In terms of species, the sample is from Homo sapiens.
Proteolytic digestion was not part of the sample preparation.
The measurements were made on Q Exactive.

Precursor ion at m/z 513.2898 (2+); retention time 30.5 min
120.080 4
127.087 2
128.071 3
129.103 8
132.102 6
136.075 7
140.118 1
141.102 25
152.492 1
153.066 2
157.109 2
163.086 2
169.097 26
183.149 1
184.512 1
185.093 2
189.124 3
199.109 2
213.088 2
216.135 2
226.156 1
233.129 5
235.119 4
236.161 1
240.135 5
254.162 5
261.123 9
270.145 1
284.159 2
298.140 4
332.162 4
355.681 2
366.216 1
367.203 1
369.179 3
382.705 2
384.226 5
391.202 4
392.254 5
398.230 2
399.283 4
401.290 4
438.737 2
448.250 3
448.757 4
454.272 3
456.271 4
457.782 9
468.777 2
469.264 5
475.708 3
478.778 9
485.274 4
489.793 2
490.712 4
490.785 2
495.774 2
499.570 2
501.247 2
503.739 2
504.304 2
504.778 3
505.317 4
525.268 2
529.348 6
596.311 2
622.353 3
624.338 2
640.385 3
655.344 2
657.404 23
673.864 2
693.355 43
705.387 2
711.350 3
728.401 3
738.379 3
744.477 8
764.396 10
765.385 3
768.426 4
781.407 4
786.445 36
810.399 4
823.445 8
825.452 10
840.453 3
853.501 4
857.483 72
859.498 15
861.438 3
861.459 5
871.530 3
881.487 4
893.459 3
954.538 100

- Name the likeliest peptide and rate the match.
  APAEQQRLL [0.99]

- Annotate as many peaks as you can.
  y8 = 954.538, y7 = 857.483, y6 = 786.445, b2 = 169.097, a2 = 141.102, y5 = 657.404, y4 = 529.348, y1 = 132.102, b3 = 240.135, y8-NH3 2+ = 469.264, internal PAE = 298.140, y6-H2O = 768.426, b7 = 781.407, y3 = 401.290, b7 2+ = 391.202, y5-NH3 = 640.385, parent-NH3 2+ = 504.778, b4 = 369.179, y7-NH3 = 840.453, b8-H2O 2+ = 438.737

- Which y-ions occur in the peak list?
  y1, y3, y4, y5, y6, y7 and y8.

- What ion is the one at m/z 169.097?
  What appears at m/z 169.097 is b2, namely the first 2 residues (AP), charge 1+.